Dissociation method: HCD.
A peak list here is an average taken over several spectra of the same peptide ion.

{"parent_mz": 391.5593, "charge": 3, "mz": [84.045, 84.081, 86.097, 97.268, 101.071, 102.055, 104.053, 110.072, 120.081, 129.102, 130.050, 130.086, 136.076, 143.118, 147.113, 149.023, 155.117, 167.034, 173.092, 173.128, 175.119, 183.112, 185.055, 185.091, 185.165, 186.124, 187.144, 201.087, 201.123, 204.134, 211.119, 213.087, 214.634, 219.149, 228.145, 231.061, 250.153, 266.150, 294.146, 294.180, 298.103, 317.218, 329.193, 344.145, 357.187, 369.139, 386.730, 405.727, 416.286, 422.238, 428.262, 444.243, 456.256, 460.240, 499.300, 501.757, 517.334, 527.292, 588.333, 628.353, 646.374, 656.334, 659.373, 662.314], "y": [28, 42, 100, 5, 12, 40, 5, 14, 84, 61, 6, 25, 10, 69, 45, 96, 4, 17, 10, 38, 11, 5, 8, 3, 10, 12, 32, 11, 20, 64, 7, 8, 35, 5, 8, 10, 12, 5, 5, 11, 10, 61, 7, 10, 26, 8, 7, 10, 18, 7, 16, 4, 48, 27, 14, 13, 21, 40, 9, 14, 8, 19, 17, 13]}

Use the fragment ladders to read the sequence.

Given a precursor m/z of 391.5593 and a charge of 3+, the neutral mass equals 1171.656 Da.

The y ions, taken from the C-terminus, build up from water plus a proton (19.018):
y1 147.113: +128.095 = K
y2 204.134: +57.021 = G
y3 317.218: +113.084 = L/I
y4 416.286: +99.068 = V
y5 517.334: +101.048 = T
y6 646.374: +129.040 = E
From the final y ion to the full peptide (MH+): 526.29 = a gap that this step does not resolve

Series: b; read from: N-terminus; start: a proton (1.007):
b2 228.145: +227.138 = perhaps A + R, or L/I + N, or Q + V (order unknown)
b3 357.187: +129.042 = E
b4 456.256: +99.069 = V
b5 527.292: +71.036 = A
b6 656.334: +129.042 = E

The steps fix [gap 227.138]EVAETVLGK, where a mass stands for residues that they leave open. I and L are not distinguished.

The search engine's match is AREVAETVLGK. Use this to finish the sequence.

227.138 = AR (calculated 227.138)
Peptide mass: 1171.656 Da (calculated).

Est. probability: 99%
Fragment ions: immonium E-H2O at 84.045; immonium K-NH3 at 84.081; immonium L/I at 86.097; immonium E at 102.055; y1-H2O at 129.102; y1-NH3 at 130.086; y1 at 147.113; y2-H2O at 186.124; y2 at 204.134; b2-NH3 at 211.119; b2 at 228.145; y3 at 317.218; a3 at 329.193; b3 at 357.187; y4 at 416.286; a4 at 428.262; b4 at 456.256; a5 at 499.300; y5 at 517.334; b5 at 527.292; y6 at 646.374; b6 at 656.334